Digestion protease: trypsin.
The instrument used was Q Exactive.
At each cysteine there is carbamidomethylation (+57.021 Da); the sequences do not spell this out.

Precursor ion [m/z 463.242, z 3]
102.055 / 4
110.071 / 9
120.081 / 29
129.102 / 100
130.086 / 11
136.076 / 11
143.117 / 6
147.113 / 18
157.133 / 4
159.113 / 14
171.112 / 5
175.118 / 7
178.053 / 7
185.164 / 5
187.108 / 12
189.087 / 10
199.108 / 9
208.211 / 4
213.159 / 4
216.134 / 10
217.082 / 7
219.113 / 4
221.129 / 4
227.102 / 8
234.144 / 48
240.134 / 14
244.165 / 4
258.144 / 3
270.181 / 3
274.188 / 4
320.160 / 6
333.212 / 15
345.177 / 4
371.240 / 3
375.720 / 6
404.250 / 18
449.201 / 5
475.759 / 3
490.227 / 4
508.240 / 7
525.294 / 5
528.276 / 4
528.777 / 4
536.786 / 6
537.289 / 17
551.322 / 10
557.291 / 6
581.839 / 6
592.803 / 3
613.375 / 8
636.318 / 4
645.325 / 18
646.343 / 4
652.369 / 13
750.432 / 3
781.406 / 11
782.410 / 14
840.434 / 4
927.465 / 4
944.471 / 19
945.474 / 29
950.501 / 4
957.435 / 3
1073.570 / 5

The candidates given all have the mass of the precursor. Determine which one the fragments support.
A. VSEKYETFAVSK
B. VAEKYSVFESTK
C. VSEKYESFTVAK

A fits best. A count of matched b and y ions gives 10 for A, 2 for B and 7 for C.

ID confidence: confident
Matched peaks: Imm-E 102.06; Imm-F 120.08; y1-H2O 129.10; y1-NH3 130.09; Imm-Y 136.08; y1 147.11; a2 159.11; b2 187.11; y2-H2O 216.13; y2 234.14; AVS-H2O internal 240.13; AVS internal 258.14; TFA internal 320.16; y3 333.21; SEK internal 345.18; y4 404.25; ETFA internal 449.20; SEKY internal 508.24; y9-NH3 2+ 528.28; y9-NH3 2+ isotope 528.78; y9 2+ 536.79; y5 551.32; y6 652.37; y7 781.41; y8 944.47